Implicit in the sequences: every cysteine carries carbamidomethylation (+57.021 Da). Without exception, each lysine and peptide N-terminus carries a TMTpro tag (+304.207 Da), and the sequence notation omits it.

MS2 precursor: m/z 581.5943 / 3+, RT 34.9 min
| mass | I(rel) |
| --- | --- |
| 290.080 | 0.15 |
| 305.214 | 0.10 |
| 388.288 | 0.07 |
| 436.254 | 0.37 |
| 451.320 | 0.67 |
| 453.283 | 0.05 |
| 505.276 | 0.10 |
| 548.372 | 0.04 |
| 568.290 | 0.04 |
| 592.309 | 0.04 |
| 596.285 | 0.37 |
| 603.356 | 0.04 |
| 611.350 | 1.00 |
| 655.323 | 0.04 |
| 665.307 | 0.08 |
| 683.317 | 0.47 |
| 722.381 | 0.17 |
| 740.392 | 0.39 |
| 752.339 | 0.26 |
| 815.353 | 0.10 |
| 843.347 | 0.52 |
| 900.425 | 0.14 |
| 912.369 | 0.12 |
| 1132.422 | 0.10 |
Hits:
  MCSCCECK | 0.99
Modified residues: only the fixed ones; Calculated monoisotopic mass: 1741.7575 Da; Matched intensity: 87%; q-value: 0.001; Taxon: Homo sapiens; Residues the ladder does not order: none
Peak annotations:
- 611.35: y2
- 451.32: y1
- 843.35: b4
- 683.32: b3
- 740.39: y3
- 596.29: b2
- 436.25: b1
- 722.38: y3-H2O
- 290.08: internal CE
- 900.43: y4
- 815.35: a4
- 305.21: tag ion
- 1132.42: b6
- 665.31: b3-H2O
- 655.32: a3
- 568.29: a2

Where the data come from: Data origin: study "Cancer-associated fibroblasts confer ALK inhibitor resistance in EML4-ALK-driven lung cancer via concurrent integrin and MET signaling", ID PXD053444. The sample derives from Homo sapiens. Experimental condition: run type: fraction series; extract: whole proteome (no phospho-enrichment); tmt channels: vehicle (DMSO) or ALK inhibitor (AL1), monoculture or coculture with fibroblasts, 4 replicates each; fraction: 14. Cleavage enzyme: trypsin. Which instrument? Q Exactive.